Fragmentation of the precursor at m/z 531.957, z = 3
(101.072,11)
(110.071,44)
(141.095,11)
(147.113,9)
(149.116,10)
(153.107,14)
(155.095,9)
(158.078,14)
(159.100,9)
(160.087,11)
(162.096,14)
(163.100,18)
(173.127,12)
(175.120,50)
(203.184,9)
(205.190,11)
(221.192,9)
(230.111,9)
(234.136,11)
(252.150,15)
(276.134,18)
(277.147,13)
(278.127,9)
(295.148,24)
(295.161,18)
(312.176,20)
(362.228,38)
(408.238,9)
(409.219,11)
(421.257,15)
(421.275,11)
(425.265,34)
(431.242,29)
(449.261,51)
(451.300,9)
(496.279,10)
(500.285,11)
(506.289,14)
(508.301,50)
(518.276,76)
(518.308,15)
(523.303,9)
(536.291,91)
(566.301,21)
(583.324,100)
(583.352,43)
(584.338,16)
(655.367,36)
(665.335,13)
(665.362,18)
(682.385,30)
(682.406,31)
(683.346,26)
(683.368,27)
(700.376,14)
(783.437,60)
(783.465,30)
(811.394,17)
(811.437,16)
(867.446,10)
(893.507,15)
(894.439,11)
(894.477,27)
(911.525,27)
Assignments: 175.120 y1 +R | 312.176 y2 +H | 425.265 y3 +L | 583.324 y5 +SA | 682.406 y6 +V | 783.437 y7 +T | 362.228 b1 +[+304.2054]-G | 449.261 b2 +S | 536.291 b3 +S | 683.368 b4 +F | 811.437 b5 +Q | 295.148 y2-NH3 | 408.238 y3-NH3 | 566.301 y5-NH3 | 893.507 y8-H2O | 518.276 b3-H2O | 665.362 b4-H2O | 894.477 b6-H2O | 421.275 a2 | 508.301 a3 | 655.367 a4 | 230.111 int. QT | 276.134 int. FQ | 409.219 int. SALH | 110.071 immonium H
Peptide candidates:
#1 [+304.2054]-GSSFQTVSALHR (99%)
PTMs: an iTRAQ 8-plex tag on the N-terminus
Molecular formula: C62[13C]7H112N21[15N]O21
Theoretical neutral mass: 1592.8578 Da
Share of listed intensity explained: 60%
Cleavages seen: 10 of 11
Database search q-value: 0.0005
Measured neutral mass: 1592.849 Da
Order not shown by the fragments: S8-A9

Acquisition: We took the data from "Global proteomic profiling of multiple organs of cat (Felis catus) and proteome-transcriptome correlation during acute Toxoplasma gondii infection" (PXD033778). Organism of origin: Felis catus. Experimental condition: time: 7 days post-infection. Protein cleavage by trypsin. The spectra were recorded on TripleTOF 5600.